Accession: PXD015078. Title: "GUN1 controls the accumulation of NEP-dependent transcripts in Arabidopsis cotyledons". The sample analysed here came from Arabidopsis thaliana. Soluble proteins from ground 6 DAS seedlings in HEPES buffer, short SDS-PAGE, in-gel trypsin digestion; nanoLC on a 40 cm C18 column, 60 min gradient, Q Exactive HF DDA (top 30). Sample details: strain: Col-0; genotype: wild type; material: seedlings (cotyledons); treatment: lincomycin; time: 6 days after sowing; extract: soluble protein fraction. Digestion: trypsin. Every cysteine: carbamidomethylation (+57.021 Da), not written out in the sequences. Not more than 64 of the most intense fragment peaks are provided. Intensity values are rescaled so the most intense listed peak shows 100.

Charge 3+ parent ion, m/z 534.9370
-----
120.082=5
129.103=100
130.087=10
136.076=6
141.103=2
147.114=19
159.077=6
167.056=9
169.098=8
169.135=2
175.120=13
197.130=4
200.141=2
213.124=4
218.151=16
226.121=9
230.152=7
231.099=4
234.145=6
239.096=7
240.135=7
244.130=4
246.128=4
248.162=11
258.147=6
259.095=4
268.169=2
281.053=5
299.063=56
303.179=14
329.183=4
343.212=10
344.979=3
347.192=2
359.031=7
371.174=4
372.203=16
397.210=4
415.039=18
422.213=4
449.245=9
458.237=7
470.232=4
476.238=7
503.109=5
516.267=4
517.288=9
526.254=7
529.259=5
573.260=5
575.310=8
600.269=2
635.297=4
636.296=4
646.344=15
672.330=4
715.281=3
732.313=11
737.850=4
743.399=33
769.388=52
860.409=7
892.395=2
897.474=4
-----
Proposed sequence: KEETEDKPAVEEAK
Confidence: 99%
Modified residues: none | Molecular formula: C67H111N17O28 | Error: +6.7 ppm | Intensity explained: 47% | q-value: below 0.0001 | Observed mass: 1601.789 Da | Order not fixed by the main ion series: E3-D6
Peaks accounted for:
-----
120.082=5 [n/a]
129.103=100 [y1-H2O]
130.087=10 [y1-NH3]
136.076=6 [n/a]
141.103=2 [n/a]
147.114=19 [y1]
159.077=6 [n/a]
167.056=9 [n/a]
169.098=8 [n/a]
169.135=2 [n/a]
175.120=13 [n/a]
197.130=4 [n/a]
200.141=2 [y2-H2O]
213.124=4 [n/a]
218.151=16 [y2]
226.121=9 [n/a]
230.152=7 [a2]
231.099=4 [n/a]
234.145=6 [n/a]
239.096=7 [n/a]
240.135=7 [b2-H2O]
244.130=4 [n/a]
246.128=4 [n/a]
248.162=11 [n/a]
258.147=6 [b2]
259.095=4 [n/a]
268.169=2 [internal PAV]
281.053=5 [n/a]
299.063=56 [n/a]
303.179=14 [n/a]
329.183=4 [y3-H2O]
343.212=10 [n/a]
344.979=3 [n/a]
347.192=2 [y3]
359.031=7 [n/a]
371.174=4 [n/a]
372.203=16 [y7(2+)]
397.210=4 [internal PAVE]
415.039=18 [n/a]
422.213=4 [n/a]
449.245=9 [n/a]
458.237=7 [n/a]
470.232=4 [b4-H2O]
476.238=7 [y4]
503.109=5 [n/a]
516.267=4 [n/a]
517.288=9 [n/a]
526.254=7 [internal PAVEE]
529.259=5 [prec-NH3(3+)]
573.260=5 [n/a]
575.310=8 [y5]
600.269=2 [n/a]
635.297=4 [n/a]
636.296=4 [n/a]
646.344=15 [y6]
672.330=4 [n/a]
715.281=3 [b6-NH3]
732.313=11 [b6]
737.850=4 [y13(2+)]
743.399=33 [y7]
769.388=52 [n/a]
860.409=7 [b7]
892.395=2 [n/a]
897.474=4 [n/a]
-----